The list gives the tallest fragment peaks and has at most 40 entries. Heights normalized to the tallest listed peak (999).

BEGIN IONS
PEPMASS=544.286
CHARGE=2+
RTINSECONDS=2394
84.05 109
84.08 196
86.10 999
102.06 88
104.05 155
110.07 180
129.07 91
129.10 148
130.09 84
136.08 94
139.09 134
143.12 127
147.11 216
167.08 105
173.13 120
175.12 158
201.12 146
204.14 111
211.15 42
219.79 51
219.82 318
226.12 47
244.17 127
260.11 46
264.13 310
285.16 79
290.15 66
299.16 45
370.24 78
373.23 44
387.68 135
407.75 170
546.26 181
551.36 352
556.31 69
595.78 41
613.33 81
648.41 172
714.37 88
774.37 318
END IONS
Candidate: ISLPQSEEGK
Match confidence: highly likely, 85%
Alternatives: GAMLTGPPGTGK picked at isotope +1, less likely, 5%
Mods: none
Calculated mass: 1086.5557 Da
Share of listed intensity explained: 44%
Bonds covered: 4 of 9
From protein: LD21269p (Dmel\CG7182, Q9VSI1)
Observed mass: 1086.557 Da
Stretches of unproven order: I1-S2, P4-E8
Peak labels, assuming the first: 84.05 is imm. E-H2O, 84.08 is imm. K-NH3, 86.10 is imm. L/I, 102.06 is imm. E, 129.10 is y_1-H2O, 130.09 is y_1-NH3, 147.11 is y_1, 173.13 is a_2, 201.12 is b_2, 204.14 is y_2, 387.68 is y_7++, 774.37 is y_7

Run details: The sample was sourced from Drosophila melanogaster. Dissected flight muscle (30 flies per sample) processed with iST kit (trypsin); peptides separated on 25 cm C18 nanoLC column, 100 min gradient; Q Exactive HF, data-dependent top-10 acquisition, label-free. The sample: material: flight muscle. The proteins were cleaved with trypsin. Instrument and fragmentation method: Q Exactive HF, HCD.